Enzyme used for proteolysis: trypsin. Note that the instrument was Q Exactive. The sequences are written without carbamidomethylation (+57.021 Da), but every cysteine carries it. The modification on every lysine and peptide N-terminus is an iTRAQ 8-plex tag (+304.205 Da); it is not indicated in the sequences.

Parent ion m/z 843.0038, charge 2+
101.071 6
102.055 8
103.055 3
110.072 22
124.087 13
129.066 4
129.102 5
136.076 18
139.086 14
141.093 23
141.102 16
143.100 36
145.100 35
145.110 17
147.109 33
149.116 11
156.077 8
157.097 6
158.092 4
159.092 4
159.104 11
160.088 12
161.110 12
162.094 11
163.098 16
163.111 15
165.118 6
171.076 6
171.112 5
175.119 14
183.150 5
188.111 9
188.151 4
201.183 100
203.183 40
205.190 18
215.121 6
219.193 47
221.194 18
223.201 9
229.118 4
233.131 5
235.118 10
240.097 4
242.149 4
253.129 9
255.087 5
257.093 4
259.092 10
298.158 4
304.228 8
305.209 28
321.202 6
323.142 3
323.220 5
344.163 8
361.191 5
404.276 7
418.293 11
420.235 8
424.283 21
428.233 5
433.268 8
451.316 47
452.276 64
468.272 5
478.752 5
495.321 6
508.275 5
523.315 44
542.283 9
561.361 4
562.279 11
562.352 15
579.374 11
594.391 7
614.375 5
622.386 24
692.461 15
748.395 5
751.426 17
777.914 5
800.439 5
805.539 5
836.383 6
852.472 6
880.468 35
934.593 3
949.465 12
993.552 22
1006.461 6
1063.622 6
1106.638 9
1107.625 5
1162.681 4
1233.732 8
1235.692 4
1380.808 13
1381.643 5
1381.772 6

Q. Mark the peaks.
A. 451.316 y1, 579.374 y2, 692.461 y3, 805.539 y4, 934.593 y5, 1063.622 y6, 1162.681 y7, 1233.732 y8, 452.276 b1, 523.315 b2, 622.386 b3, 751.426 b4, 880.468 b5, 993.552 b6, 1106.638 b7, 561.361 y2-18, 562.352 y2-17, 424.283 a1, 495.321 a2, 594.391 a3, 852.472 a5, 101.071 imm. Q, 102.055 imm. E, 305.209 whole tag

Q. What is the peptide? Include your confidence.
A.
1. FAVEEIIQK (prob. 0.99)

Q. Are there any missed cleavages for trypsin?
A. None were missed.

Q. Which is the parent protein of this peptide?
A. Latexin (LXN, Q9BS40), residues 56 to 64.